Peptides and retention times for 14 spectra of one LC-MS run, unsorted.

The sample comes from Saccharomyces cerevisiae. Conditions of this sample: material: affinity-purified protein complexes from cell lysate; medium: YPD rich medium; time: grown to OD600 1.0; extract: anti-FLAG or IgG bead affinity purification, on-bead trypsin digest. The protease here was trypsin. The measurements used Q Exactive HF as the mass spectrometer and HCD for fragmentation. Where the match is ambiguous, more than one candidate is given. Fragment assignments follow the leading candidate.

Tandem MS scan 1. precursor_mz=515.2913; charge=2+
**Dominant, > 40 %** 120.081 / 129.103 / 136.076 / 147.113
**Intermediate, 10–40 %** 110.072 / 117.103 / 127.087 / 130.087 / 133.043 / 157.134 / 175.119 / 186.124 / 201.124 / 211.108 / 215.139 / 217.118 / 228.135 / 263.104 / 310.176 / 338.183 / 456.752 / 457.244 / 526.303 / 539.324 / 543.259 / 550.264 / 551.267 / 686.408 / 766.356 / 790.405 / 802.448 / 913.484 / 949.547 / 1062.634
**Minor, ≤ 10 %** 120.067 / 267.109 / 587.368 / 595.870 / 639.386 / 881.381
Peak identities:
mz,ion
147.113,y1 +K
526.303,y4 +HEI
639.386,y5 +L
802.448,y6 +Y
228.135,b2 +VQ
129.103,y1-H2O
130.087,y1-NH3
913.484,y7-NH3
456.752,y7-H2O^2+
457.244,y7-NH3^2+
211.108,b2-NH3
543.259,int(YLHE)
110.072,H immonium
136.076,Y immonium
Top candidate: VQYLHEIK
Match confidence: high
RT (min): 15.6

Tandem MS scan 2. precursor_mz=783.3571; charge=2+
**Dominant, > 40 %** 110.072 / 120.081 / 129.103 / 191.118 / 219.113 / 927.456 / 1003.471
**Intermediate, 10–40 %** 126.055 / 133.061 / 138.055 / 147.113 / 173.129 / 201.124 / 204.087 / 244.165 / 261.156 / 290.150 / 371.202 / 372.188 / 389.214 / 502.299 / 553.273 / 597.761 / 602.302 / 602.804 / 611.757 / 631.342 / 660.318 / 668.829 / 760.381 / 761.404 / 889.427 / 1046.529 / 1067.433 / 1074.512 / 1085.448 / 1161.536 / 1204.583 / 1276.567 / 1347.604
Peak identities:
mz,ion
147.113,y1 +K
261.156,y2 +N
389.214,y3 +Q
502.299,y4 +L
631.342,y5 +E
760.381,y6 +E
889.427,y7 +E
1003.471,y8 +N
1074.512,y9 +A
1161.536,y10 +S
1276.567,y11 +D
1347.604,y12 +A
219.113,b2 +AF
290.150,b3 +A
129.103,y1-H2O
371.202,y3-H2O
372.188,y3-NH3
191.118,a2
120.081,F immonium
Top candidate: AFADSANEEELQNK
Match confidence: high
RT (min): 22.1

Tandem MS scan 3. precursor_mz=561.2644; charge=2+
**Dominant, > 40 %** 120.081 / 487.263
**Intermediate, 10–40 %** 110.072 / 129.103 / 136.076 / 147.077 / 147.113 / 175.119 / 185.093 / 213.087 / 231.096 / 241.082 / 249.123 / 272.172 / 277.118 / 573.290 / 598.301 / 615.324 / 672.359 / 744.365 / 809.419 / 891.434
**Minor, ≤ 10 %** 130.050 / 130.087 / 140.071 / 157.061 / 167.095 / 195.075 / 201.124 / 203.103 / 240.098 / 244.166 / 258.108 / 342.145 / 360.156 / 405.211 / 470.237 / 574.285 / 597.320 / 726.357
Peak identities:
mz,ion
175.119,y1 +R
487.263,y4 +PSQ
615.324,y5 +Q
744.365,y6 +E
891.434,y7 +F
231.096,b2 +ET
470.237,y4-NH3
598.301,y5-NH3
726.357,y6-H2O
213.087,b2-H2O
360.156,b3-H2O
203.103,a2
185.093,int(PS)
240.098,int(EQ-H2O)
249.123,int(TF)
258.108,int(EQ)
277.118,int(FE)
120.081,F immonium
Top candidate: ETFEQPSQR
Match confidence: high
RT (min): 11.7

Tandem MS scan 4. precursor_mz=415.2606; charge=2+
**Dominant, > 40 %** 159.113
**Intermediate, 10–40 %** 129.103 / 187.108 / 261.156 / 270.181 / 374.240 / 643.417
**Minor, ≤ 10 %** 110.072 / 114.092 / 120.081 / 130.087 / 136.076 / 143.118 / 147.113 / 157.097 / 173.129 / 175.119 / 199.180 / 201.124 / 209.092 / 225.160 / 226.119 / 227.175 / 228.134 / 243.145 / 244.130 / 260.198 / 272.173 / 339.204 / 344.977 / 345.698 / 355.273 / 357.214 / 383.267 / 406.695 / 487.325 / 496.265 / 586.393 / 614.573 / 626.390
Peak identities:
mz,ion
147.113,y1 +K
261.156,y2 +N
374.240,y3 +I
487.325,y4 +I
586.393,y5 +V
643.417,y6 +G
187.108,b2 +SV
244.130,b3 +G
129.103,y1-H2O
130.087,y1-NH3
243.145,y2-H2O
357.214,y3-NH3
626.390,y6-NH3
226.119,b3-H2O
159.113,a2
157.097,int(VG)
199.180,int(II-CO)
227.175,int(II)
228.134,int(IN)
270.181,int(GVI)
383.267,int(GVII)
Top candidate: SVGVIINK
Match confidence: high
RT (min): 16.2

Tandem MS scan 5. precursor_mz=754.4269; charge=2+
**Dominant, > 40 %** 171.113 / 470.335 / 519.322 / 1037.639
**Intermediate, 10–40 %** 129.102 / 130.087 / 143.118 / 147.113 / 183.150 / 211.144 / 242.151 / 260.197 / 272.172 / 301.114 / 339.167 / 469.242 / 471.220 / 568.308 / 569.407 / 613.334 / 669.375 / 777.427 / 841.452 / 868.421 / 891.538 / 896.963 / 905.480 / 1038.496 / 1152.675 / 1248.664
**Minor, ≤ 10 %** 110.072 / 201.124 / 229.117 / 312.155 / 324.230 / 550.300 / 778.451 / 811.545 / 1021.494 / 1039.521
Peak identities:
mz,ion
147.113,y1 +K
260.197,y2 +I
470.335,y4 +PL
569.407,y5 +V
811.545,y7 +NK
1037.639,y9 +PE
519.322,y9^2+
1152.675,y10 +D
669.375,y12^2+ +AN
171.113,b2 +GL
242.151,b3 +A
471.220,b5 +ND
1248.664,b12
129.102,y1-H2O
130.087,y1-NH3
339.167,b4-NH3
1021.494,b10-NH3
143.118,a2
183.150,int(PL-CO)
211.144,int(PL)
301.114,int(AND)
324.230,int(PLI)
469.242,int(PENK)
568.308,int(PENKV)
Top candidate: GLANDPENKVPLIK
Match confidence: high
RT (min): 25.4

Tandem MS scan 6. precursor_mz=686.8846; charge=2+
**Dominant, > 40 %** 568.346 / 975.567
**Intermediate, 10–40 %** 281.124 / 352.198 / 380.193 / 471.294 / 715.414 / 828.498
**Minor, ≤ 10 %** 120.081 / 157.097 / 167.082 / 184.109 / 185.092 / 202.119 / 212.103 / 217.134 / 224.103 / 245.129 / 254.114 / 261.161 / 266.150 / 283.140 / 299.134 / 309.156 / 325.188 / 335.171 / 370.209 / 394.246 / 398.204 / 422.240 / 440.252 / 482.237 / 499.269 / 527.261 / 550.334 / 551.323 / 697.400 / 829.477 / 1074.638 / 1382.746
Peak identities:
mz,ion
471.294,y4
568.346,y5 +P
715.414,y6 +F
828.498,y7 +I
975.567,y8 +F
1074.638,y9 +V
212.103,b3 +GGP
299.134,b4 +S
398.204,b5 +V
551.323,y5-NH3
281.124,b4-H2O
380.193,b5-H2O
527.261,b6-H2O
184.109,a3
370.209,a5
157.097,int(PS-CO)
167.082,int(PS-H2O)
185.092,int(PS)
217.134,int(FP-CO)
245.129,int(FP)
261.161,int(FI)
309.156,int(PPN)
325.188,int(PNI)
422.240,int(PPNI)
120.081,F immonium
Top candidate: GGPSVFIFPPNIK
Match confidence: high
RT (min): 51.8

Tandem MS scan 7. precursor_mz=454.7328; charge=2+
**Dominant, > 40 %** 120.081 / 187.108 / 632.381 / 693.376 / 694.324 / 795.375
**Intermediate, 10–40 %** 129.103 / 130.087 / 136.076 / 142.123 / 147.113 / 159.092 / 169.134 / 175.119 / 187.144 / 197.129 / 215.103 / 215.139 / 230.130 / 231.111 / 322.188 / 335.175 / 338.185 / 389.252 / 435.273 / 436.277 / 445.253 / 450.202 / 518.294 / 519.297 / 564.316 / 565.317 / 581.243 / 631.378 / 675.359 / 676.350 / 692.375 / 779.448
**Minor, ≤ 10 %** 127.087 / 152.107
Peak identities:
mz,ion
147.113,y1 +K
335.175,y3 +GM
450.202,y4 +D
581.243,y5 +M
694.324,y6 +L
795.375,y7 +T
215.139,b2 +LT
129.103,y1-H2O
130.087,y1-NH3
197.129,b2-H2O
187.144,a2
Top candidate: LTLMDGMK
Match confidence: high
RT (min): 32.5

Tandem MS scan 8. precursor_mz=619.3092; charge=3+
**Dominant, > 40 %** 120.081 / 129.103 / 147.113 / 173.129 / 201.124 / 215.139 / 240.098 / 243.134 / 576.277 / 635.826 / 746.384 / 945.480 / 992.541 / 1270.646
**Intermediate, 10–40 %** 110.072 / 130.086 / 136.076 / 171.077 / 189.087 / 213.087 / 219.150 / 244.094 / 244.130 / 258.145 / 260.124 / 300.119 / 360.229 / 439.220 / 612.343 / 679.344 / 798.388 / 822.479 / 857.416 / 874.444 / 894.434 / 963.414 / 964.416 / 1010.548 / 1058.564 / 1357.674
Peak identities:
mz,ion
147.113,y1 +K
439.220,y3 +YE
576.277,y4 +H
746.384,y6 +GL
874.444,y7 +Q
945.480,y8 +A
1058.564,y9 +I
1270.646,y11 +PD
635.826,y11^2+
1357.674,y12 +S
679.344,y12^2+
243.134,b2 +IE
129.103,y1-H2O
130.086,y1-NH3
258.145,y2-H2O
857.416,y7-NH3
798.388,y14-H2O^2+
215.139,a2
213.087,int(PD)
300.119,int(SPD)
110.072,H immonium
136.076,Y immonium
Top candidate: IEQQSPDIAQGLHYEK
Match confidence: high
RT (min): 26.0

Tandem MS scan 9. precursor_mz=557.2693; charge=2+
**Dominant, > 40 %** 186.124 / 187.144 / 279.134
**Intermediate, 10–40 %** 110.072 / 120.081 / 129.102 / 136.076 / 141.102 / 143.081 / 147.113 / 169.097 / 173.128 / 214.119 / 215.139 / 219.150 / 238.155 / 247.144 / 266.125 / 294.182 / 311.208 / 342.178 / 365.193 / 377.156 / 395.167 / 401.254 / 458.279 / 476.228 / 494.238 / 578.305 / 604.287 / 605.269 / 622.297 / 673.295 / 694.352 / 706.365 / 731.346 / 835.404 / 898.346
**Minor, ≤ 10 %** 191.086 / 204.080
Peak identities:
mz,ion
279.134,y2 +PY
673.295,y5 +HQE
214.119,b2 +NV
342.178,b3 +Q
578.305,b5 +VH
706.365,b6 +Q
835.404,b7 +E
186.124,a2
365.193,int(QVH)
377.156,int(HQE-H2O)
395.167,int(HQE)
494.238,int(VHQE)
110.072,H immonium
136.076,Y immonium
Top candidate: NVQVHQEPY
Match confidence: high
RT (min): 13.1

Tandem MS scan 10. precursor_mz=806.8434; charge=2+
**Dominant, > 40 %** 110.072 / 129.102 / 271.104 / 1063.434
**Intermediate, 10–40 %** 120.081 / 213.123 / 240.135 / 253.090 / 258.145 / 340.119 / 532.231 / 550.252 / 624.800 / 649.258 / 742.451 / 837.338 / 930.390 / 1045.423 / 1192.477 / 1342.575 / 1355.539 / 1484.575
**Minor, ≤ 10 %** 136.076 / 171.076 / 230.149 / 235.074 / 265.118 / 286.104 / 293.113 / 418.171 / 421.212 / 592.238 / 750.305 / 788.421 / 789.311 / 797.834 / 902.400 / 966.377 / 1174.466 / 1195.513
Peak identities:
mz,ion
271.104,y2 +HD
418.171,y3 +F
592.238,y5 +SS
649.258,y6 +G
750.305,y7 +T
837.338,y8 +S
966.377,y9 +E
1063.434,y10 +P
1192.477,y11 +E
1355.539,y12 +Y
1484.575,y13 +E
258.145,b2 +KE
421.212,b3 +Y
550.252,b4 +E
1195.513,b11
1342.575,b12 +F
1045.423,y10-H2O
1174.466,y11-H2O
240.135,b2-H2O
230.149,a2
797.834,p-H2O^2+
265.118,int(EY-CO)
293.113,int(EY)
110.072,H immonium
120.081,F immonium
136.076,Y immonium
Top candidate: KEYEPESTGSSFHD
Match confidence: high
RT (min): 16.0

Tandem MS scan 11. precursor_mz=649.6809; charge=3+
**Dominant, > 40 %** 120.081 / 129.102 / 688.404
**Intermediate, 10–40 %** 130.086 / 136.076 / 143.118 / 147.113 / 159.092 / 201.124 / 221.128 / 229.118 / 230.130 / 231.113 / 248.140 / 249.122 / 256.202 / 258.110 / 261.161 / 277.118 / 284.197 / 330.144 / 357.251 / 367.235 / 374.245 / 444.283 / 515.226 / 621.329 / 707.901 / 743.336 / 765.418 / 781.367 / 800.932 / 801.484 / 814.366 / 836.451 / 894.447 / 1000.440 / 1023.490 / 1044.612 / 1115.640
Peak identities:
mz,ion
147.113,y1 +K
357.251,y3 +PI
444.283,y4 +S
688.404,y6 +PF
801.484,y7 +L
1044.612,y9 +DK
1115.640,y10 +A
707.901,y13^2+ +LDA
765.418,y14^2+ +D
800.932,y15^2+ +A
836.451,y16^2+ +A
129.102,y1-H2O
130.086,y1-NH3
330.144,b3-NH3
515.226,b5-H2O
743.336,b7-H2O
814.366,b8-H2O
1000.440,b10-H2O
248.140,a2
201.124,int(DL-CO)
229.118,int(DL)
258.110,int(AAD)
120.081,F immonium
Top candidate: QFAADLDAADKLPFSPIK
Match confidence: high
RT (min): 50.3

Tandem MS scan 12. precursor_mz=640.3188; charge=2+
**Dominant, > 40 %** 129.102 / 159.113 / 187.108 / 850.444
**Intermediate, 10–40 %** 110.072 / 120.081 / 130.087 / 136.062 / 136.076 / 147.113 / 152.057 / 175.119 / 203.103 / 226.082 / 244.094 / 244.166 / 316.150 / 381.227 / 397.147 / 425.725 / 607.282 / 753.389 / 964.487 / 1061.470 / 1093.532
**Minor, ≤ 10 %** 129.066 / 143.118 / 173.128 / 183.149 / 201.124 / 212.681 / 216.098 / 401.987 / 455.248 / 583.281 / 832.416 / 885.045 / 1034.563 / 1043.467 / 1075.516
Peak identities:
mz,ion
147.113,y1 +K
244.166,y2 +P
381.227,y3 +H
583.281,y5 +SD
753.389,y7 +LG
850.444,y8 +P
425.725,y8^2+
964.487,y9 +N
1093.532,y10 +E
187.108,b2 +SV
316.150,b3 +E
129.102,y1-H2O
130.087,y1-NH3
1075.516,y10-H2O
159.113,a2
216.098,int(EN-CO)
226.082,int(EN-H2O)
244.094,int(EN)
397.147,int(GSDH)
607.282,int(PLGSDH)
110.072,H immonium
Top candidate: SVENPLGSDHPK
Match confidence: high
RT (min): 12.5

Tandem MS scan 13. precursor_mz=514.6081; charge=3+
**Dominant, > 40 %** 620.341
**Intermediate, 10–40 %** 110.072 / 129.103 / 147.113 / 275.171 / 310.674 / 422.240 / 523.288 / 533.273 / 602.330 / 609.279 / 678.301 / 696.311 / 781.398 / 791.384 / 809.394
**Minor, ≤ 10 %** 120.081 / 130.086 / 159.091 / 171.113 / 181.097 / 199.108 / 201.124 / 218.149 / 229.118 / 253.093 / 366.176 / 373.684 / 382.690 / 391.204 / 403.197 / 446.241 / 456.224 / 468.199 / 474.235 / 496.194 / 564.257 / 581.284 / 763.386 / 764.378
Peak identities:
mz,ion
147.113,y1 +K
218.149,y2 +A
275.171,y3 +G
422.240,y4 +F
523.288,y5 +T
620.341,y6 +P
310.674,y6^2+
496.194,b4
609.279,b5 +L
696.311,b6 +S
809.394,b7 +L
129.103,y1-H2O
130.086,y1-NH3
201.124,y2-NH3
602.330,y6-H2O
678.301,b6-H2O
791.384,b7-H2O
468.199,a4
581.284,a5
781.398,a7
171.113,int(PT-CO)
181.097,int(PT-H2O)
199.108,int(PT)
253.093,int(DH)
366.176,int(DHL)
403.197,int(PTFG)
474.235,int(PTFGA)
110.072,H immonium
120.081,F immonium
159.091,W immonium
Top candidate: GWDHLSLLPTFGAK
Match confidence: high
RT (min): 52.1

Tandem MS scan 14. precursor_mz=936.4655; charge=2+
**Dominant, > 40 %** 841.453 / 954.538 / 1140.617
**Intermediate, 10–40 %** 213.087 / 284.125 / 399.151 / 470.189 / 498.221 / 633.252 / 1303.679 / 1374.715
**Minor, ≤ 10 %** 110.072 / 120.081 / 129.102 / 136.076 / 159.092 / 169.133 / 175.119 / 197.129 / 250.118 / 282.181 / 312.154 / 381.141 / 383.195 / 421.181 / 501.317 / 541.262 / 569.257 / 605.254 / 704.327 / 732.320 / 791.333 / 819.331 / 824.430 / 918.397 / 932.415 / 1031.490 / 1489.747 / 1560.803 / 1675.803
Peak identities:
mz,ion
175.119,y1 +R
501.317,y4 +NVI
841.453,y7 +PNE
954.538,y8 +L
1140.617,y9 +W
1303.679,y10 +Y
1374.715,y11 +A
1489.747,y12 +N(deam)
1675.803,y14 +DA
197.129,b2 +VP
312.154,b3 +D
383.195,b4 +A
498.221,b5 +N(deam)
569.257,b6 +A
732.320,b7 +Y
918.397,b8 +W
1031.490,b9 +L
824.430,y7-NH3
169.133,a2
541.262,a6
704.327,a7
213.087,int(PD)
284.125,int(PDA)
399.151,int(PDAN(deam))
470.189,int(PDAN(deam)A)
633.252,int(PDAN(deam)AY)
136.076,Y immonium
159.092,W immonium
Top candidate: VPDAN(deam)AYWLPNENVIR
Match confidence: high
RT (min): 51.2